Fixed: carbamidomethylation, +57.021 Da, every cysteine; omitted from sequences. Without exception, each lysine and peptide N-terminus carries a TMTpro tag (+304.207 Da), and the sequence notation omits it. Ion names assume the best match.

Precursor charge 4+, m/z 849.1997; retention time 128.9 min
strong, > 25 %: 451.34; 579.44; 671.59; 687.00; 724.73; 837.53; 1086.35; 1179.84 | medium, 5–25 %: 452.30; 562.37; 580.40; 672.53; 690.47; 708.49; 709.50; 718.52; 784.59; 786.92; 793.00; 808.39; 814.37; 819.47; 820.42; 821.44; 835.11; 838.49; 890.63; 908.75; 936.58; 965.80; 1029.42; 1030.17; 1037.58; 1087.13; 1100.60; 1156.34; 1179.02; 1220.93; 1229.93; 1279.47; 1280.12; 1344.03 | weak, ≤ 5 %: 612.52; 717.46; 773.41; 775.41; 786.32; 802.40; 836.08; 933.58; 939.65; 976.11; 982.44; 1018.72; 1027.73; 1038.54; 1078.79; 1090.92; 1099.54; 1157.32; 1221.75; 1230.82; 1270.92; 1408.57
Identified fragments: y1+ 451.34, y2+ 579.44, y3+ 708.49, y4+ 837.53, y5+ 936.58, y6+ 1037.58, y7++ 612.52, b4+ 808.39, b6++ 671.59, b8++ 784.59, b9++ 835.11, b10++ 908.75, b11++ 965.80, b12++ 1029.42, b13++ 1086.35, b14++ 1179.02, b15++ 1229.93, b16++ 1279.47, b17++ 1344.03, y2-NH3+ 562.37, y3-H2O+ 690.47, y4-H2O+ 819.47, y4-NH3+ 820.42, b15-H2O++ 1220.93, y1+ M+1 452.30, y2+ M+1 580.40, y3+ M+1 709.50, y4-NH3+ M+1 821.44, y4+ M+1 838.49, y6+ M+1 1038.54
Top candidate: LCDDTKPETFNQLWTVEEQK [99%]
Mods: only the fixed ones
Molecular formula: C132[13C]21H240N30[15N]6O47S
Calculated mass: 3392.7744 Da
Error: -1.4 ppm
Bond coverage: 14 of 19
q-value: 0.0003
Organism: Homo sapiens

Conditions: Sample from Homo sapiens. Sample details: strain: HEK293T; material: cell lysate, soluble fraction after heating; treatment: thermal gradient 42-62 °C (PISA); fraction: 3. Protein cleavage by trypsin. The instrument in this experiment was Orbitrap Eclipse; ions were fragmented by CID. MS2 resolution: low (0.5 m/z tolerance).